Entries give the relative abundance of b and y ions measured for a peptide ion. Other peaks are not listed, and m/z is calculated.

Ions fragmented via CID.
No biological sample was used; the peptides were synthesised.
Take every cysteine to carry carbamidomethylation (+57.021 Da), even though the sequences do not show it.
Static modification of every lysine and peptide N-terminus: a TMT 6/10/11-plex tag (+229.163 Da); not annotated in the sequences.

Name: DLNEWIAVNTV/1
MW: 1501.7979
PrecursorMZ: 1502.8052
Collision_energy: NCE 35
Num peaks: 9
458.2812 2 b2
572.3242 9 b3
701.3668 31 b4
887.4460 60 b5
1000.5301 82 b6
1071.5673 100 b7
1170.6356 87 b8
1284.6786 34 b9
1385.7262 13 b10

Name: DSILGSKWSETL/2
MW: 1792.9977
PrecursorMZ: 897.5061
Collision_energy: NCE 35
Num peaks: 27
345.1971 39 b1
432.2292 16 b2
496.7843 3 y6^2
540.3004 1 y7^2
545.3132 23 b3
568.8111 1 y8^2
580.3580 25 b7^2
625.3531 13 y9^2
635.3035 4 y5
658.3973 25 b4
673.3976 16 b8^2
681.8951 3 y10^2
715.4188 12 b5
716.9136 24 b9^2
725.4112 7 y11^2
781.4349 100 b10^2
802.4508 10 b6
831.9588 80 b11^2
992.5614 10 y6
1079.5934 9 y7
1136.6149 35 y8
1159.7087 5 b7
1249.6990 28 y9
1345.7880 2 b8
1362.7831 6 y10
1432.8201 2 b9
1449.8151 41 y11

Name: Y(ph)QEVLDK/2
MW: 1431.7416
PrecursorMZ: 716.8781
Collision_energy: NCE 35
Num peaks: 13
376.2757 93 y1
416.7525 3 y5^2
473.1999 17 b1
491.3027 17 y2
601.2584 8 b2
604.3867 22 y3
703.4551 22 y4
730.3010 17 b3
829.3694 20 b4
832.4977 22 y5
942.4535 22 b5
960.5563 11 y6
1057.4805 100 b6

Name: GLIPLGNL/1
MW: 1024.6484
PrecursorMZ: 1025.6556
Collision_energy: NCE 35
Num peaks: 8
287.1917 2 b1
400.2757 32 b2
513.3031 100 y5
610.4125 3 b4
626.3872 4 y6
723.4966 17 b5
780.5181 12 b6
894.5610 24 b7

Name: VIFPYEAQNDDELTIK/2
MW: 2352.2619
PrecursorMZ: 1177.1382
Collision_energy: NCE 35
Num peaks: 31
329.2386 7 b1
376.2757 23 y1
442.3227 54 b2
489.3598 15 y2
588.8191 5 y8^2
589.3911 92 b3
590.4075 37 y3
686.4438 4 b4
703.4915 24 y4
832.5341 42 y5
834.4199 2 y12^2
849.5072 16 b5
882.9463 11 y13^2
947.5611 47 y6
956.4805 9 y14^2
978.5498 46 b6
1049.5869 21 b7
1062.5880 18 y7
1291.6884 8 b9
1304.6896 10 y9
1375.7267 43 y10
1406.7153 31 b10
1504.7693 16 y11
1521.7423 29 b11
1650.7849 12 b12
1667.8325 11 y12
1763.8689 17 b13
1764.8854 100 y13
1864.9166 9 b14
1911.9537 32 y14
1978.0007 8 b15